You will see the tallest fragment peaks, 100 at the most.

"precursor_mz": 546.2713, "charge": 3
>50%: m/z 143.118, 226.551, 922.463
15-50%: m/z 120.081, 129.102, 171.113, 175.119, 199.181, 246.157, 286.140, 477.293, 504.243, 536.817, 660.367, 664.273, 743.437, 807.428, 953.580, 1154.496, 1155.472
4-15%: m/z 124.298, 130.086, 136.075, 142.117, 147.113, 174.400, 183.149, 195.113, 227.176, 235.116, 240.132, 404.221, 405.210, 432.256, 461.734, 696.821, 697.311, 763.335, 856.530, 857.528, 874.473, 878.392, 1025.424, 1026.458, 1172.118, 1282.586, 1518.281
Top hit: ILQKEFDVC[+57.0215]EEAR [near certain, 99%]
Mods: carbamidomethylation on C9
Monoisotopic mass: 1635.7927 Da
Precursor mass error: -0.4 ppm
Share of listed intensity explained: 25%
Measured neutral mass: 1635.792 Da
Annotation:
* 120.081 = imm(F)
* 175.119 = y1
* 199.181 = a2
* 227.176 = b2
* 246.157 = y2
* 504.243 = y4
* 664.273 = y5
* 696.821 = y11-H2O²⁺
* 697.311 = y11-NH3²⁺
* 763.335 = y6
* 874.473 = b7
* 1025.424 = y8
* 1154.496 = y9
* 1282.586 = y10

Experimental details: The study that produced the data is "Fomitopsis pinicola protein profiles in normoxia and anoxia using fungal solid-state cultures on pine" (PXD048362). Derived from Fomitopsis pinicola. Digestion was done with trypsin. Mass spectrometer used: Orbitrap Exploris 480.